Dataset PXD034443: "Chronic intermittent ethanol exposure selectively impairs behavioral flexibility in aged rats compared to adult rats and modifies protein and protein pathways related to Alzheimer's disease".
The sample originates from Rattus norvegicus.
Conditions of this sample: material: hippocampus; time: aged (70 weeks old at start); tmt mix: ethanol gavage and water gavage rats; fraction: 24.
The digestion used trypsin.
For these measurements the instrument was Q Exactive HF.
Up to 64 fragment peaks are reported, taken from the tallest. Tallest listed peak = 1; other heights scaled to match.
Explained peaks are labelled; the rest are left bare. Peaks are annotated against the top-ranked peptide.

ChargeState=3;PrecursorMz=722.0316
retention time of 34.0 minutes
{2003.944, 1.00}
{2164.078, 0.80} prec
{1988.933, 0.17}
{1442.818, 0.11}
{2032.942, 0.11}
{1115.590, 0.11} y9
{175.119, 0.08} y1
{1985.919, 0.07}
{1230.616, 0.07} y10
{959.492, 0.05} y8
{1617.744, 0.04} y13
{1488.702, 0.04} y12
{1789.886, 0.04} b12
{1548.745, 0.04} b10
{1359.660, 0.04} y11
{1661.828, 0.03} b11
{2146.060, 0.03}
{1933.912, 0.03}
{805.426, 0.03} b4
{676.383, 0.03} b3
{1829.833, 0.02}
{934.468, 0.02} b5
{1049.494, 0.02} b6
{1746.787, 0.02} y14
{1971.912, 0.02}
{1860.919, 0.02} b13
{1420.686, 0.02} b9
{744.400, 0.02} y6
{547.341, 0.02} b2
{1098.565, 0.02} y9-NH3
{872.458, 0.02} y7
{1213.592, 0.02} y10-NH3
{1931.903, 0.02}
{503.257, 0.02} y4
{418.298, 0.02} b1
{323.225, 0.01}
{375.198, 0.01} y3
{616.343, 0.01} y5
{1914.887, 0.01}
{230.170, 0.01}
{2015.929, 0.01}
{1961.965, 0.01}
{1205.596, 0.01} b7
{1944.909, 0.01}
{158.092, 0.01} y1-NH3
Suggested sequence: (tmtpro)-LEEEEDRSQQLQAER [0.99]
Molecular formula: C82[13C]7H147N25[15N]2O35
Theoretical neutral mass: 2163.0728 Da
Precursor error: +0.1 ppm
Precursor neutral mass: 2163.073 Da
Order taken from the database: none